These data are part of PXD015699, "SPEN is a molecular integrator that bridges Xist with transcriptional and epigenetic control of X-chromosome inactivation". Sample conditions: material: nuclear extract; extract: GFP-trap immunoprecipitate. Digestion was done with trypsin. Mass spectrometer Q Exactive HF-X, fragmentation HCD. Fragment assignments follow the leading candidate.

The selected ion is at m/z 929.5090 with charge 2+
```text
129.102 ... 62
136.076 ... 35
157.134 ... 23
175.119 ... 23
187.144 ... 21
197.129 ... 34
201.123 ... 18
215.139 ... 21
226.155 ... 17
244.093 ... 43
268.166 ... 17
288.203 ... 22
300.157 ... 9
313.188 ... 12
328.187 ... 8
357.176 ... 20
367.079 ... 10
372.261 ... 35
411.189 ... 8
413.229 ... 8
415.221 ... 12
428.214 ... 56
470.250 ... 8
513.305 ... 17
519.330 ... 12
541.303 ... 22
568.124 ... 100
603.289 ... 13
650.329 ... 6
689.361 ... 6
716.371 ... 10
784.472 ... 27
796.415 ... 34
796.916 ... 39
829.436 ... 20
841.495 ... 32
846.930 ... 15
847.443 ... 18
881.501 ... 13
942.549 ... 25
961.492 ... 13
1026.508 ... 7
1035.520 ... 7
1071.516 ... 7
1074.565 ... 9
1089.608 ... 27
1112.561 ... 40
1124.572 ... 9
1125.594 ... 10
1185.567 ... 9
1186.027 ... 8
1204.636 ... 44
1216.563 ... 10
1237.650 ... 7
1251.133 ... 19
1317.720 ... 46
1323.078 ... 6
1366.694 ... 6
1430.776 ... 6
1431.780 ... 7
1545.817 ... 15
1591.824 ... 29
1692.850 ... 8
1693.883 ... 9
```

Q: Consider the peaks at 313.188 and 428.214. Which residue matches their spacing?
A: Gap: 115.026 | Match: aspartate (D) | Residue mass: 115.027

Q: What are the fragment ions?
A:
y_1-H2O: 129.102
a_2: 157.134
b_3: 313.188
internal LQD: 357.176
y_3: 372.261
b_4-NH3: 411.189
b_4: 428.214
a_5: 513.305
y_4: 519.330
b_5: 541.303
y_7: 784.472
y_8: 841.495
b_16-H2O++: 847.443
y_9: 942.549
y_10: 1089.608
y_11: 1204.636
y_12: 1317.720
y_14: 1545.817
b_16-H2O: 1693.883

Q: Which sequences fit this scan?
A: {"ALQDILDFTGPPAFPKK": "almost certain"}

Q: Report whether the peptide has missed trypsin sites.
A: 1 altogether: after K16.

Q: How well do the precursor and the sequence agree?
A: Calculated m/z: 929.5091; error: -0.1 ppm.

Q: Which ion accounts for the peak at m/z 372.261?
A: You are looking at y_3 at m/z 372.261, which corresponds to the last 3 residues (PKK), charge 1+.

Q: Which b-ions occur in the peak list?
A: b3, b4 and b5.